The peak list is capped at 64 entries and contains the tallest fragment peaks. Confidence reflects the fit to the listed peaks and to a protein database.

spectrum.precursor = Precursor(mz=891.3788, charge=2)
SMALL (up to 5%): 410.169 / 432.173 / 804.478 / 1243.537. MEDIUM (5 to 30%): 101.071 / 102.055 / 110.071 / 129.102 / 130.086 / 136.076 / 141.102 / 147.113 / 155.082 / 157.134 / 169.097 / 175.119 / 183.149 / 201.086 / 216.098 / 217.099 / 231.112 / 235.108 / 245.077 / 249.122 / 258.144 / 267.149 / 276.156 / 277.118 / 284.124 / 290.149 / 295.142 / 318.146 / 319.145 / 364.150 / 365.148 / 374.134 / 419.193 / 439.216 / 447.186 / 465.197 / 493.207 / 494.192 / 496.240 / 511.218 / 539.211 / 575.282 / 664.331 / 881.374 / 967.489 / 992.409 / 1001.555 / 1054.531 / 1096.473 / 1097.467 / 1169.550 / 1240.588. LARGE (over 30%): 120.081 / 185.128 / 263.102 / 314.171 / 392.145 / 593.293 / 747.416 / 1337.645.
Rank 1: FDEFFSQGC(cam)APGYEK
Reliability: 99%
Alternative assignments: nothing close
Modified residues: carbamidomethylation on C9
Elemental formula: C81H108N18O26S
Precursor mass error: +1.5 ppm
Cleavages seen: 11 of 14
Residues whose order the peaks leave open: F1-D2, S6-Q7, G8-C9
Assignments:
y1+ +K: 147.113
y2+ +E: 276.156
y3+ +Y: 439.216
y4+ +G: 496.240
y5+ +P: 593.293
y6+ +A: 664.331
y8+ +GC(cam): 881.374
y10+ +SQ: 1096.473
y11+ +F: 1243.537
b2+ +FD: 263.102
b3+ +E: 392.145
b4+ +F: 539.211
y1-H2O+: 129.102
y1-NH3+: 130.086
y2-H2O+: 258.144
y5-H2O+: 575.282
y9-NH3+: 992.409
b3-H2O+: 374.134
a2+: 235.108
a3+: 364.150
a4+: 511.218
internal AP-CO: 141.102
internal PG: 155.082
internal AP: 169.097
internal SQ: 216.098
internal DE: 245.077
internal EF-CO: 249.122
internal FF-CO: 267.149
internal EF: 277.118
internal FF: 295.142
internal PGY: 318.146
internal PGYE: 447.186
imm(Q): 101.071
imm(E): 102.055
imm(F): 120.081
imm(Y): 136.076
y10+ M+1: 1097.467
Further peaks fit a co-eluting peptide: LAEMPADSGYPAYLGAR, 2+, precursor 891.43. Ions: y1+ 175.119, b2+ 185.128, b3+ 314.171, y7+ 747.416, y10+ 1054.531, y11+ 1169.550, y12+ 1240.588, y13+ 1337.645

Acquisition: Species sampled: Mus musculus. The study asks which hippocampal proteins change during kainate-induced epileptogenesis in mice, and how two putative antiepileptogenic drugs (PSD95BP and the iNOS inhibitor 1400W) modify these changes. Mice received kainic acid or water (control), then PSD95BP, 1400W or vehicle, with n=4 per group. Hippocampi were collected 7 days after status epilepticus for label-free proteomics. The sample: strain: C57BL/6J; material: hippocampus; time: 7 days after status epilepticus induction. The protease used was trypsin. Instrument used: Q Exactive.